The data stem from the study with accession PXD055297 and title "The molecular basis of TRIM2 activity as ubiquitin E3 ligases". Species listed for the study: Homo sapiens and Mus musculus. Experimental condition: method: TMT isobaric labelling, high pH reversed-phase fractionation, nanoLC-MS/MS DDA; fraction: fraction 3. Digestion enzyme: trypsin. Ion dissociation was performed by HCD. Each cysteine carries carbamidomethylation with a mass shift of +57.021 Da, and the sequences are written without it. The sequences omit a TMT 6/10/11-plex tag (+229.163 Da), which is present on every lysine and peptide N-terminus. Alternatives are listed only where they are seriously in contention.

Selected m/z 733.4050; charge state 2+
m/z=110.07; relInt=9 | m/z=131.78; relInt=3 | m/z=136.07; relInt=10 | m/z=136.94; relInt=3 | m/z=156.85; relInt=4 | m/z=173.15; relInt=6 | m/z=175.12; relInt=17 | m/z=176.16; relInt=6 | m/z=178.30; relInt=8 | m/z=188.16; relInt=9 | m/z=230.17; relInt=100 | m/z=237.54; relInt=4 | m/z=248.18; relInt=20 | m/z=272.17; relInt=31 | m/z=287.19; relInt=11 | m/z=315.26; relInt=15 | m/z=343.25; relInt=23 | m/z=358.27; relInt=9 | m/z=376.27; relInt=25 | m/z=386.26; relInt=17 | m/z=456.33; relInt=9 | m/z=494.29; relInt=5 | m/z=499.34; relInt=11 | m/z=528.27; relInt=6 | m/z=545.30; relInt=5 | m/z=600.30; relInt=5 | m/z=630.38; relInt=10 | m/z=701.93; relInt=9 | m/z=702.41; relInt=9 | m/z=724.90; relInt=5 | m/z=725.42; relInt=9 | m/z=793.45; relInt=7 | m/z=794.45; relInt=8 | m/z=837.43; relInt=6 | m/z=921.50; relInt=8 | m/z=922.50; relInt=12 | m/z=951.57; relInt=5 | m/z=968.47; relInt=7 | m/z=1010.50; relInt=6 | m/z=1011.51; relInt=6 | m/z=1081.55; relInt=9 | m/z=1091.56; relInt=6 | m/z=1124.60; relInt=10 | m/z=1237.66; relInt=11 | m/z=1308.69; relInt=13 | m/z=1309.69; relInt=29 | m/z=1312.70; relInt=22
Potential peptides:
1. GVLMYQPSSVR (prob. 0.99)
Theoretical neutral mass: 1464.7962 Da
Matched intensity: 36%
Backbone bonds with an ion: 7 of 10
Order not shown by the fragments: P7-V10
Peak labels: y1 = 175.12; y5 = 545.30; b1 = 287.19; b2 = 386.26; b3 = 499.34; b4 = 630.38; b5 = 793.45; b6 = 921.50; y5-NH3 = 528.27; a2 = 358.27; imm Y = 136.07; tag ion = 230.17